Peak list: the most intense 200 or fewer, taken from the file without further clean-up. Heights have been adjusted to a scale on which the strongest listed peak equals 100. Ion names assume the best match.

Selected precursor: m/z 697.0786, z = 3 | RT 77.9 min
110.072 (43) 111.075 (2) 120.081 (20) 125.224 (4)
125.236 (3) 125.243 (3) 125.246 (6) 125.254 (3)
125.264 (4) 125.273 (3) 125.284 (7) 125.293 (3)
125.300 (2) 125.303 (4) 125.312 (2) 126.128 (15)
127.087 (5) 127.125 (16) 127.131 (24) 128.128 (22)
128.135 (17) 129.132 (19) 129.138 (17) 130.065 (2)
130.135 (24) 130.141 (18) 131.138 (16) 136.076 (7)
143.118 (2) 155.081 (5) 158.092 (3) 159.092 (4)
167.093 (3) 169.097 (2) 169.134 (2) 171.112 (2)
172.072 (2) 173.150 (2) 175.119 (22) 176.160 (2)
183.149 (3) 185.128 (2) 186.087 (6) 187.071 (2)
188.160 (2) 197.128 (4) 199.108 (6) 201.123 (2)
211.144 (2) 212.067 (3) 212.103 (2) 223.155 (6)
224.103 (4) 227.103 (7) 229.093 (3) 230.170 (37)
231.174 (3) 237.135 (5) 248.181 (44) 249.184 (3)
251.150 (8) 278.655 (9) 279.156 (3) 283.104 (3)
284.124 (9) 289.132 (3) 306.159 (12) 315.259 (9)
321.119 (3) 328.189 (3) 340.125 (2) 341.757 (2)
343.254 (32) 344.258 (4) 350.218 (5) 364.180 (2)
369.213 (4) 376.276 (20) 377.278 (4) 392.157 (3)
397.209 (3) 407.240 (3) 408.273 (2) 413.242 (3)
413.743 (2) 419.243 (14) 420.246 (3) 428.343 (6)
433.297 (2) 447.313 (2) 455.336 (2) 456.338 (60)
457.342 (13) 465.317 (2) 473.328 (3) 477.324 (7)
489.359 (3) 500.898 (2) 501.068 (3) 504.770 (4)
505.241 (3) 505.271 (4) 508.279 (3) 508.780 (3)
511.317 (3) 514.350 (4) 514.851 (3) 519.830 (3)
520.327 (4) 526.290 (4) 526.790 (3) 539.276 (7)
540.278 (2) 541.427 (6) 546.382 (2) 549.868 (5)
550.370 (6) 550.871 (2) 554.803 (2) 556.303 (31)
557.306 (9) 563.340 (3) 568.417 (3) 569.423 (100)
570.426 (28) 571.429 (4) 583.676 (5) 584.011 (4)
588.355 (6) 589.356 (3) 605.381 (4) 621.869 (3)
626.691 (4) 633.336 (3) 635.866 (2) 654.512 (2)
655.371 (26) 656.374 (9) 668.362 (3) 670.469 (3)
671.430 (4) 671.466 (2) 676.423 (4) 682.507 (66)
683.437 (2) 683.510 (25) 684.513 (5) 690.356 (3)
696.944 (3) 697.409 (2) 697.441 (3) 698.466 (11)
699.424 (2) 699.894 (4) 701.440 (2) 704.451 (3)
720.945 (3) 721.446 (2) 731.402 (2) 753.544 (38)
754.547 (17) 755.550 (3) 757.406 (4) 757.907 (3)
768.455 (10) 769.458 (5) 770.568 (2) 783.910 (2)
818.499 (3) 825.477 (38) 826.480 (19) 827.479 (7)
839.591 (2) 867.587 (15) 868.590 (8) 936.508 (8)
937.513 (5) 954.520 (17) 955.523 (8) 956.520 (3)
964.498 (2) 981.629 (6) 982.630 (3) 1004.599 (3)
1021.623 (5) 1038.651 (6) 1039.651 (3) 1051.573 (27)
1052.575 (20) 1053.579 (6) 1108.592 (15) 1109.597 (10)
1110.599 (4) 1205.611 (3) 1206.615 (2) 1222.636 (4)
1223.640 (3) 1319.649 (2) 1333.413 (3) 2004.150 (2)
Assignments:
m/z 175.119: y1
m/z 306.159: y2
m/z 419.243: y3
m/z 556.303: y4
m/z 278.655: y4^2+
m/z 655.371: y5
m/z 328.189: y5^2+
m/z 768.455: y6
m/z 825.477: y7
m/z 413.242: y7^2+
m/z 954.520: y8
m/z 1051.573: y9
m/z 526.290: y9^2+
m/z 1108.592: y10
m/z 554.803: y10^2+
m/z 1222.636: y11
m/z 343.254: b1
m/z 456.338: b2
m/z 569.423: b3
m/z 682.507: b4
m/z 753.544: b5
m/z 867.587: b6
m/z 981.629: b7
m/z 1038.651: b8
m/z 158.092: y1-NH3
m/z 289.132: y2-NH3
m/z 539.276: y4-NH3
m/z 936.508: y8-H2O
m/z 1205.611: y11-NH3
m/z 1319.649: y12-NH3
m/z 1021.623: b8-NH3
m/z 315.259: a1
m/z 428.343: a2
m/z 541.427: a3
m/z 654.512: a4
m/z 839.591: a6
m/z 127.087: int. GP-CO
m/z 143.118: int. GL-CO
m/z 155.081: int. GP
m/z 171.112: int. GL
m/z 172.072: int. NG
m/z 185.128: int. LA
m/z 186.087: int. AN
m/z 187.071: int. EG
m/z 199.108: int. PE-CO
m/z 223.155: int. HI-CO
m/z 227.103: int. PE
m/z 229.093: int. NN
m/z 237.135: int. VH
m/z 251.150: int. HI
m/z 284.124: int. GPE
m/z 350.218: int. LVH
m/z 397.209: int. PEGL
m/z 407.240: int. GLVH
m/z 633.336: int. PEGLVH
m/z 110.072: imm(H)
m/z 230.170: tag ion
m/z 126.128: reporter ion
m/z 127.125: reporter ion
m/z 127.131: reporter ion
m/z 128.128: reporter ion
m/z 128.135: reporter ion
m/z 129.132: reporter ion
m/z 129.138: reporter ion
m/z 130.135: reporter ion
m/z 130.141: reporter ion
m/z 131.138: reporter ion
m/z 111.075: imm(H) 13C
m/z 231.174: tag ion 13C
m/z 279.156: y4^2+ 13C
m/z 344.258: b1 13C
m/z 413.743: y7^2+ 13C
m/z 420.246: y3 13C
m/z 457.342: b2 13C
m/z 526.790: y9^2+ 13C
m/z 540.278: y4-NH3 13C
m/z 557.306: y4 13C
m/z 570.426: b3 13C
m/z 571.429: b3 13C2
m/z 656.374: y5 13C
m/z 683.510: b4 13C
m/z 684.513: b4 13C2
m/z 754.547: b5 13C
m/z 755.550: b5 13C2
m/z 769.458: y6 13C
m/z 826.480: y7 13C
m/z 827.479: y7 13C2
m/z 868.590: b6 13C
m/z 937.513: y8-H2O 13C
m/z 955.523: y8 13C
m/z 956.520: y8 13C2
m/z 982.630: b7 13C
m/z 1039.651: b8 13C
m/z 1052.575: y9 13C
m/z 1053.579: y9 13C2
m/z 1109.597: y10 13C
m/z 1110.599: y10 13C2
m/z 1206.615: y11-NH3 13C
m/z 1223.640: y11 13C
Top hit: [TMT6plex]-LIILANNGPEGLVHIMR
Confidence in the match: near certain
Modified residues: a TMT 6/10/11-plex tag on the N-terminus
Backbone bonds with an ion: 16 of 16
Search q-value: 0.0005
Measured neutral mass: 2088.214 Da

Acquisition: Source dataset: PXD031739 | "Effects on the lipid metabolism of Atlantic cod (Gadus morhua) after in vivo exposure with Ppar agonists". Organism: Gadus morhua. Conditions of this sample: material: liver. Enzyme: trypsin. Acquired on Q Exactive with HCD.